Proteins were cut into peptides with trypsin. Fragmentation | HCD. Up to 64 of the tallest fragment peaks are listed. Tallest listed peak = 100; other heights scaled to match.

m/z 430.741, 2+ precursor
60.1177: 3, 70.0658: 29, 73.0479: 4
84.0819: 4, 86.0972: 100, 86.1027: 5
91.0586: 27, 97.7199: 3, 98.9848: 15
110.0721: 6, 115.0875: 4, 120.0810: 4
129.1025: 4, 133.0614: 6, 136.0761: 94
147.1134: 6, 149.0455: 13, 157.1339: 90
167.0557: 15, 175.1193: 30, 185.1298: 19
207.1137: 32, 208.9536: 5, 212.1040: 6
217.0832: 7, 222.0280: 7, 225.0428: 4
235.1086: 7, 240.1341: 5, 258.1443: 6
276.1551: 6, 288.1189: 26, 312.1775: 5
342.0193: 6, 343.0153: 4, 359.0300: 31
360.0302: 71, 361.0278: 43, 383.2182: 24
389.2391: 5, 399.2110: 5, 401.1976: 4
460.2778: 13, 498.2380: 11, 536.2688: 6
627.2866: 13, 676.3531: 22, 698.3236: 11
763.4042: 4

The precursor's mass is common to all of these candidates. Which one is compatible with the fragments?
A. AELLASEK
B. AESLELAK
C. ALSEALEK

Answer: C
b and y ions with a match: 2 for A, 4 for B and 7 for C.

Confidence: firm
Annotated peaks: 84.08 (immonium K-NH3), 86.10 (immonium L/I), 129.10 (y1-H2O), 147.11 (y1), 157.13 (a2), 185.13 (b2), 258.14 (y2-H2O), 276.16 (y2), 288.12 (int SEA), 389.24 (y3), 401.20 (b4), 460.28 (y4), 676.35 (y6)